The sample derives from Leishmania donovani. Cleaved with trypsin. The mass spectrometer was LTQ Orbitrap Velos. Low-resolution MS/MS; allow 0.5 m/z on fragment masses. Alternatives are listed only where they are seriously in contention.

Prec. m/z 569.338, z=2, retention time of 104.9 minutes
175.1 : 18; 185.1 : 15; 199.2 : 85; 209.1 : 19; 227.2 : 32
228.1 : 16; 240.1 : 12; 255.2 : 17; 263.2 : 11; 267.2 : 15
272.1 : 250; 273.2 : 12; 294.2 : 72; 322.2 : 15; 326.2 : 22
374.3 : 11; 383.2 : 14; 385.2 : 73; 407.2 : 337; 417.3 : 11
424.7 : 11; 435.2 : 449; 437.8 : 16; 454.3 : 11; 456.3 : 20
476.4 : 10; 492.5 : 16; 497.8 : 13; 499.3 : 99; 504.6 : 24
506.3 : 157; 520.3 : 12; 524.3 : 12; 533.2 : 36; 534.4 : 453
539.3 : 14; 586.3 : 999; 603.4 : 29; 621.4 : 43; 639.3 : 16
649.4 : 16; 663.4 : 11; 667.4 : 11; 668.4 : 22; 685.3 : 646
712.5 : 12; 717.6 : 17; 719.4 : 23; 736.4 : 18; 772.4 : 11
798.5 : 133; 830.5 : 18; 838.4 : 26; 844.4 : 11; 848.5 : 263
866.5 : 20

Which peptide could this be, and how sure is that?
EPIIVSNIPR
How sure: high

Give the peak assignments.
- 272.1: y2
- 385.2: y3
- 499.3: y4
- 586.3: y5
- 685.3: y6
- 798.5: y7
- 456.3: y8++
- 227.2: b2
- 866.5: b8
- 668.4: y6-NH3
- 435.2: b4-H2O
- 534.4: b5-H2O
- 621.4: b6-H2O
- 848.5: b8-H2O
- 199.2: a2
- 838.4: a8